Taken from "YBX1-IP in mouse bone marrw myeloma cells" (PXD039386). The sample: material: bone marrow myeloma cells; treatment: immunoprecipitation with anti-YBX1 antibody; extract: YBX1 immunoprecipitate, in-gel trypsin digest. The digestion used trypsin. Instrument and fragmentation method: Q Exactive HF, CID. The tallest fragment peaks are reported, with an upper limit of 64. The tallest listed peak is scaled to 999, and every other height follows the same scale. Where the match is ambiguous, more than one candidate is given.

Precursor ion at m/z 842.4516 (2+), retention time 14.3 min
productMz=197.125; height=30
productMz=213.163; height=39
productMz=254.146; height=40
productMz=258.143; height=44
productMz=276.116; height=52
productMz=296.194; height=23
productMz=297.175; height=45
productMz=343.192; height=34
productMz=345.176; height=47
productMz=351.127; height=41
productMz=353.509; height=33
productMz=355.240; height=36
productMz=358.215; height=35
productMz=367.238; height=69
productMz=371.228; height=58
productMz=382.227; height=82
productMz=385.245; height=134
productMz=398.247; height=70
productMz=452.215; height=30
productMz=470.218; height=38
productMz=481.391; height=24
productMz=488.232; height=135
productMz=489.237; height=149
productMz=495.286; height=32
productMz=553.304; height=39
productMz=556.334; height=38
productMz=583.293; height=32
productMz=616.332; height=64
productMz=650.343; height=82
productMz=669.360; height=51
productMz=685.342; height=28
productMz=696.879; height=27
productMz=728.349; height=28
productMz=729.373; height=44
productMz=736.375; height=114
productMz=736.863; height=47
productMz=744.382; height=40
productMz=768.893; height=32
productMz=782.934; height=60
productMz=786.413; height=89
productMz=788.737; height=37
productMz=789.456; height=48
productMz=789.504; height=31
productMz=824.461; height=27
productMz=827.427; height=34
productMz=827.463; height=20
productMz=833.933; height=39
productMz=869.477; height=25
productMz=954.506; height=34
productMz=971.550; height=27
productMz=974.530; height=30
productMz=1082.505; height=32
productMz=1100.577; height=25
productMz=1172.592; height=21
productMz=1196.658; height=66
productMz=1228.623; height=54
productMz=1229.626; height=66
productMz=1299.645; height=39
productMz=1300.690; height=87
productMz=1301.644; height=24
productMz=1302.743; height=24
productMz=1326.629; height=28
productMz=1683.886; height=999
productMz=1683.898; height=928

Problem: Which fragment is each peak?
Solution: y4 488.232 | y5 616.332 | y6 744.382 | y9 1100.577 | y11 1228.623 | y12 1299.645 | y12++ 650.343 | y14++ 736.375 | b2 213.163 | b4 385.245 | b9 827.427 | b12 1196.658 | y2-H2O 258.143 | y4-H2O 470.218 | y8-NH3 954.506 | b3-H2O 296.194 | b4-H2O 367.238 | b6-H2O 495.286 | prec-NH3++ 833.933 | prec 1683.898 | y11 isotope 1229.626

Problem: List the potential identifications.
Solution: IVTAAGAENIQKPDEK
Assignment confidence: very strong, 99%

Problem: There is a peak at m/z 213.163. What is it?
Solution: Identity of m/z 213.163: b2 - the first 2 residues (IV), charge 1+.

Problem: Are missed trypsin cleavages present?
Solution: None.